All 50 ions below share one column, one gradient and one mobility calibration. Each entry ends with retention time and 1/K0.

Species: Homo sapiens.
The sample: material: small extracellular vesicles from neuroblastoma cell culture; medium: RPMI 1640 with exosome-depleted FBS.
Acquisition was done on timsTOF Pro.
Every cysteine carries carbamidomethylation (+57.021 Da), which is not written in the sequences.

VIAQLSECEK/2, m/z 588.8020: 17.7 min, 1/K0 0.898
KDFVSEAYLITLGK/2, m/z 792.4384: 41.6 min, 1/K0 1.057
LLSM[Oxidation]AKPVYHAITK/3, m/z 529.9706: 17.5 min, 1/K0 0.833
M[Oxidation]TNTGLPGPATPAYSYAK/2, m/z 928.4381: 27.6 min, 1/K0 1.112
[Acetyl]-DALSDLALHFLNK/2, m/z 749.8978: 50.4 min, 1/K0 1.048
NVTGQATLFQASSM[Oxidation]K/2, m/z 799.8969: 24.5 min, 1/K0 1.045
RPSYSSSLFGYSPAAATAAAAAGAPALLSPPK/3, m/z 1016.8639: 48.1 min, 1/K0 1.285
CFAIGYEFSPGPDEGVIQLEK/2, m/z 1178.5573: 48.1 min, 1/K0 1.249
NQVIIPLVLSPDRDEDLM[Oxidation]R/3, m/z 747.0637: 42.3 min, 1/K0 0.918
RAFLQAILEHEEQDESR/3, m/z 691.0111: 33.2 min, 1/K0 0.934
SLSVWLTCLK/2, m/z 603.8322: 44.1 min, 1/K0 0.925
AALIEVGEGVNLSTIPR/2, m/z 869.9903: 43.3 min, 1/K0 1.191
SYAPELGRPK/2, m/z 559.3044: 14.1 min, 1/K0 0.910
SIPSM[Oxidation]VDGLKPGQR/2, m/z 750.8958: 19.4 min, 1/K0 1.035
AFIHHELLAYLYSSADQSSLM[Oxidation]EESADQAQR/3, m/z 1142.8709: 41.2 min, 1/K0 1.088
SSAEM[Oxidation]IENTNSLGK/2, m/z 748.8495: 16.4 min, 1/K0 0.993
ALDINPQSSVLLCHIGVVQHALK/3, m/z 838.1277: 42.2 min, 1/K0 1.026
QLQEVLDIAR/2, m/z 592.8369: 33.6 min, 1/K0 0.898
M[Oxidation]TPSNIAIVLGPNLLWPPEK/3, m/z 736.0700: 55.5 min, 1/K0 1.033
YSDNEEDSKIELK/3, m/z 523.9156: 16.5 min, 1/K0 0.818
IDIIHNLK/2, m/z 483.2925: 24.1 min, 1/K0 0.836
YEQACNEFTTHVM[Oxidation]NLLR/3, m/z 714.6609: 36.4 min, 1/K0 0.898
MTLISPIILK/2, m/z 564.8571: 45.6 min, 1/K0 0.902
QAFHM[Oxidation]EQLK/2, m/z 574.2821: 11.0 min, 1/K0 0.918
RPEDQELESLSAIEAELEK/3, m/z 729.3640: 45.9 min, 1/K0 0.992
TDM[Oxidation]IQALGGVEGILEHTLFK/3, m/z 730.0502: 57.4 min, 1/K0 0.978
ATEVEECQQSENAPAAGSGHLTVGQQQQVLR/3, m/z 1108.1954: 23.9 min, 1/K0 1.030
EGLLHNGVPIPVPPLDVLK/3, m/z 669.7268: 50.6 min, 1/K0 0.854
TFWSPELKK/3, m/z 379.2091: 24.4 min, 1/K0 0.698
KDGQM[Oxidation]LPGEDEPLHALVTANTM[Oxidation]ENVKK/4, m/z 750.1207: 27.8 min, 1/K0 0.964
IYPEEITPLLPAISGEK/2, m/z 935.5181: 48.6 min, 1/K0 1.137
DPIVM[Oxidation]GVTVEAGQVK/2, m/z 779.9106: 30.9 min, 1/K0 1.033
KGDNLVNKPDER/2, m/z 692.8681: 9.3 min, 1/K0 0.956
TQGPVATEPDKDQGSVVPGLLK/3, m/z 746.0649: 30.8 min, 1/K0 0.955
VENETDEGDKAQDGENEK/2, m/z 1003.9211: 9.3 min, 1/K0 1.103
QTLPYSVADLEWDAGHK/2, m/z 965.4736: 39.0 min, 1/K0 1.173
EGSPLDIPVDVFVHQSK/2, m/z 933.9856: 45.3 min, 1/K0 1.139
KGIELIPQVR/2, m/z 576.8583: 27.9 min, 1/K0 0.898
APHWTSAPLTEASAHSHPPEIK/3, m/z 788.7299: 23.4 min, 1/K0 1.024
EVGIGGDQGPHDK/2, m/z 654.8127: 10.7 min, 1/K0 0.936
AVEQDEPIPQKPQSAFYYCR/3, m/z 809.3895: 27.7 min, 1/K0 0.920
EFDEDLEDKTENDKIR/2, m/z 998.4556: 20.5 min, 1/K0 1.129
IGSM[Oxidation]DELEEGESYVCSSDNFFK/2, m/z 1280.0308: 43.2 min, 1/K0 1.269
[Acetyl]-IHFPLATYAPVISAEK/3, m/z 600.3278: 48.4 min, 1/K0 0.905
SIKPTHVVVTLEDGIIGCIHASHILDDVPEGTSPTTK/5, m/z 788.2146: 48.5 min, 1/K0 1.011
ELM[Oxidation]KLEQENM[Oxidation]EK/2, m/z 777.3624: 11.1 min, 1/K0 1.039
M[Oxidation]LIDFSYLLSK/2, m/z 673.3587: 50.9 min, 1/K0 0.971
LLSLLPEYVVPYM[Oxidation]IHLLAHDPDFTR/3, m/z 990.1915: 55.5 min, 1/K0 1.069
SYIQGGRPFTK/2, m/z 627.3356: 16.0 min, 1/K0 0.930
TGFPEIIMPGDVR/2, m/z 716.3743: 44.0 min, 1/K0 0.986